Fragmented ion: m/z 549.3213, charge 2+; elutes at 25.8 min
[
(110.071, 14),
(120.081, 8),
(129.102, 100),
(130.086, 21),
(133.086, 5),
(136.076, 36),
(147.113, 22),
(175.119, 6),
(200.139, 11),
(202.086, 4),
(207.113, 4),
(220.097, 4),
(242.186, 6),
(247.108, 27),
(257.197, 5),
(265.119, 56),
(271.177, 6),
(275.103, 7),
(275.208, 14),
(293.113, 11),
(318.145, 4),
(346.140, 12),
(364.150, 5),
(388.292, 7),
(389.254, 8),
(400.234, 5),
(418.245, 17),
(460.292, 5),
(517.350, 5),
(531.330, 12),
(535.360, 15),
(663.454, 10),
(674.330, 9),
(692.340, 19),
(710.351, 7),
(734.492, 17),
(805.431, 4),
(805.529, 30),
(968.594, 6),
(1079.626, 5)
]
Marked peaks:
147.113	y1+
275.208	y2+
388.292	y3+
535.360	y4+
663.454	y5+
734.492	y6+
805.529	y7+
968.594	y8+
293.113	b2+
364.150	b3+
710.351	b6+
129.102	y1-H2O+
130.086	y1-NH3+
257.197	y2-H2O+
517.350	y4-H2O+
275.103	b2-H2O+
346.140	b3-H2O+
692.340	b6-H2O+
805.431	b7-H2O+
265.119	a2+
200.139	int AK
242.186	int LK
271.177	int AAK
389.254	int KFL
418.245	int AAKF
460.292	int AKFL
120.081	imm. F
136.076	imm. Y
Putative peptide: EYAAKFLKK (prob. 75%); EYAAKFIKK (prob. 25%)
Mass alone cannot separate the I and L versions.
Precursor neutral mass: 1096.628 Da

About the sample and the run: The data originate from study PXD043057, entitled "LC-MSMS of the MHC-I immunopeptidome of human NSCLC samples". Material from Homo sapiens was analysed. Conditions of this sample: material: lung tumor tissue; clinical group: non-small cell lung carcinoma; extract: MHC class I immunoprecipitation (W6/32), eluted peptides. Note that the peptides were measured with no protease digestion. The measurements were made on orbitrap.